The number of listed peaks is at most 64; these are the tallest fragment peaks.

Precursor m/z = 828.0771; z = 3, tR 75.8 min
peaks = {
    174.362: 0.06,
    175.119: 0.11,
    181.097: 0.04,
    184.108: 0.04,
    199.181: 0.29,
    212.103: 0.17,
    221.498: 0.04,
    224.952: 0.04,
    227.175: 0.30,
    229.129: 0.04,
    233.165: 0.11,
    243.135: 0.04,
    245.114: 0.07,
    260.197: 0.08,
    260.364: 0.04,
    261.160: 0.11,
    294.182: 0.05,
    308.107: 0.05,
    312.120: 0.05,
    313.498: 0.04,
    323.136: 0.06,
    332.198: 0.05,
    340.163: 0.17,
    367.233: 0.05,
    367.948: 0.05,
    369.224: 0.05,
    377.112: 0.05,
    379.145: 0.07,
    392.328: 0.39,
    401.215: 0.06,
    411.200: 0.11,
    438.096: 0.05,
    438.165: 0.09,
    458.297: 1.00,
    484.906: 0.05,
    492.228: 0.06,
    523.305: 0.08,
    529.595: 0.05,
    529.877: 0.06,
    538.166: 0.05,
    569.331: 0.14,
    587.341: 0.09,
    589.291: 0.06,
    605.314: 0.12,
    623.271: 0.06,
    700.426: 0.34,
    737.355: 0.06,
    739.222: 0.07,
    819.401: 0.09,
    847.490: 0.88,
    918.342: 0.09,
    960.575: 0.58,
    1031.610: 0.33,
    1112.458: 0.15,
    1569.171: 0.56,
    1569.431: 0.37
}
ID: LLFC(cam)AMTC(cam)DPNQALFIEPTIK [very strong, 99%]
Elemental formula: C111H176N26O32S3 | Calculated mass: 2481.2106 Da | Intensity explained: 64% | Bond coverage: 10 of 20 | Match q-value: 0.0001 | Organism: Schistosoma mansoni
Peak labels: internal PN-CO 184.108 | a2+ 199.181 | internal PN 212.103 | b2+ 227.175 | internal LF-CO 233.165 | internal IE 243.135 | y2+ 260.197 | internal LF 261.160 | internal FC(cam) 308.107 | internal ALF 332.198 | internal PNQ 340.163 | internal TC(cam)D 377.112 | internal FC(cam)A 379.145 | internal PNQA 411.200 | y4+ 458.297 | internal LFC(cam)A 492.228 | y5-H2O+ 569.331 | y5+ 587.341 | b5+ 605.314 | y6+ 700.426 | y7+ 847.490 | y8+ 960.575 | y9+ 1031.610 | b9+ 1112.458

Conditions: The sample originates from Schistosoma mansoni. Conditions of this sample: material: esophageal fragment; time: adult, 45 days after mouse infection. Digestion of the proteins employed trypsin.